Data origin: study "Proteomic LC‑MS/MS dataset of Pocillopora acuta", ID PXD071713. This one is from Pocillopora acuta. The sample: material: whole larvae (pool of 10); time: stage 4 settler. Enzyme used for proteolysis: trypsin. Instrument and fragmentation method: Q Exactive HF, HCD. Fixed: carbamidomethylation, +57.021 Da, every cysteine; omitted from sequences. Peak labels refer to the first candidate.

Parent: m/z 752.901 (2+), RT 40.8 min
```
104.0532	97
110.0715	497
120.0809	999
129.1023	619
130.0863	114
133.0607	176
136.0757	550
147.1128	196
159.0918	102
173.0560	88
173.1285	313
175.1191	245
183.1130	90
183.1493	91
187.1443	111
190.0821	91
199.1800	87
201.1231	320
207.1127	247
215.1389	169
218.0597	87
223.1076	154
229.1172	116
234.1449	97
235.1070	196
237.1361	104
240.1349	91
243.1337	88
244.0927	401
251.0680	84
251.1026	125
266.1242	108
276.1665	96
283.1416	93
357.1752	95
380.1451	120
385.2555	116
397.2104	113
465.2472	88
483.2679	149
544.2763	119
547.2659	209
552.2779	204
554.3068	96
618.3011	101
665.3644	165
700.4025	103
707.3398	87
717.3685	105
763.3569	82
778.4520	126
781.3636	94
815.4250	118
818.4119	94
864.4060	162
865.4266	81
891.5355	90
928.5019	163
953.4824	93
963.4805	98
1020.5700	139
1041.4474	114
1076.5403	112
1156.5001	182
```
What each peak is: 120.0809 is immonium F, 129.1023 is y1-H2O, 130.0863 is y1-NH3, 147.1128 is y1, 244.0927 is b2, 357.1752 is b3, 465.2472 is y4, 552.2779 is y5, 665.3644 is y6, 778.4520 is y7, 891.5355 is y8, 1020.5700 is y9
Proposed sequence: DQLQELLISGNFK
ID confidence: confident, 99%
Explained intensity: 30%
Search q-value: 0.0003
Observed mass: 1503.787 Da